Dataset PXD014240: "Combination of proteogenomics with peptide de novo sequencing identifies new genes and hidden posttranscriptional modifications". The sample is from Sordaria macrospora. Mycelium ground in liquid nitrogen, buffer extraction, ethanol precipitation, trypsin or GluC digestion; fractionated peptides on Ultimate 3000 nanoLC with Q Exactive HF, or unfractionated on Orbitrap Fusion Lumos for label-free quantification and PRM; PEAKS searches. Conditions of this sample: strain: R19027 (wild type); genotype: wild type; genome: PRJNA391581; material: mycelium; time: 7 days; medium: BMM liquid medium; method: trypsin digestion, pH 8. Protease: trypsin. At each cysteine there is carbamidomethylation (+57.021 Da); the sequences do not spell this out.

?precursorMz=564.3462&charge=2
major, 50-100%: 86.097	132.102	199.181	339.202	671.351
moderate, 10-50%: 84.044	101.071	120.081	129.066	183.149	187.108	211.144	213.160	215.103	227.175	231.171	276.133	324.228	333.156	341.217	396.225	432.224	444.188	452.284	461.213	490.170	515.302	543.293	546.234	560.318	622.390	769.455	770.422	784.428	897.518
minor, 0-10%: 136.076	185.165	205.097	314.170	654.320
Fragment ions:
ion	m/z
Imm-L/I	86.097
a2	199.181
int PLQGFQ	671.351
y1	132.102
int PLQ	339.202
y2	231.171
b2	227.175
int QGF	333.156
Imm-Q	101.071
int PLQGF	543.293
Imm-F	120.081
int LP	211.144
Imm-Q-NH3	84.044
int LP-CO	183.149
b3	324.228
int PLQG	396.225
b8	897.518
int QGFQ	461.213
int LPLQ	452.284
int FQ	276.133
b7	769.455
int GFQV	432.224
y3-H2O	341.217
y2-H2O	213.160
b6	622.390
int GF	205.097
Candidate: LLPLQGFQVL
ID confidence: very high, 99%
Other contenders: nothing close
Modifications: none
Chemical formula: C55H90N12O13
Theoretical neutral mass: 1126.6750 Da
Backbone bonds with an ion: 6 of 9
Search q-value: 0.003
Protein: Rieske domain-containing protein (SMACR_09295, A0A8S9A1D5)
Precursor neutral mass: 1126.678 Da
Residues whose order the peaks leave open: L4-G6